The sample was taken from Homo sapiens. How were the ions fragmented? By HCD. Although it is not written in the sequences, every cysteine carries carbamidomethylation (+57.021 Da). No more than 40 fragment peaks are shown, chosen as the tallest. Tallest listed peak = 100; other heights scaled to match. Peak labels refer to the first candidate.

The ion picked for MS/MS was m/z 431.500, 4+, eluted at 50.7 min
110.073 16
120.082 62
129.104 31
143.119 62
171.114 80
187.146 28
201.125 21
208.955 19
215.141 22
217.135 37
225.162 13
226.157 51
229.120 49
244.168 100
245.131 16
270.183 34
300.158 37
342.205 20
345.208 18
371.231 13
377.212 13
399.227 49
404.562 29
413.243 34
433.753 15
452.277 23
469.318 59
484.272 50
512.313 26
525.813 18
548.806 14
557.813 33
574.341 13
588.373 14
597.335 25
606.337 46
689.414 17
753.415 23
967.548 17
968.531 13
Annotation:
mz,ion
244.168,y2 +PK
469.318,y4 +PK
753.415,y6 +M(+15.99)H
377.212,y6++
433.753,y7++ +L
967.548,y8 +T
484.272,y8++
557.813,y9++ +F
606.337,y10++ +P
404.562,y10+++
171.114,b2 +VA
270.183,b3 +V
399.227,b4 +E
512.313,b5 +L
129.104,y1-H2O
226.157,y2-H2O
689.414,y6-CH4SO
452.277,y8-CH4SO++
525.813,y9-CH4SO++
548.806,y9-H2O++
574.341,y10-CH4SO++
597.335,y10-H2O++
143.119,a2
371.231,a4
187.146,internal TL-CO
201.125,internal VE-CO
215.141,internal TL
217.135,internal PF-CO
229.120,internal VE
245.131,internal PF
300.158,internal AVE
342.205,internal VEL
413.243,internal AVEL
110.073,imm(H)
120.082,imm(F)
Likeliest peptide: VAVELPFTLM(+15.99)HPKPK
Probability: 0.99
Theoretical neutral mass: 1721.9538 Da | Intensity explained: 94% | Protein's organism: Homo sapiens | Observed mass: 1721.971 Da | Order not fixed by the main ion series: V1-A2, M10-H11, P12-K13, P14-K15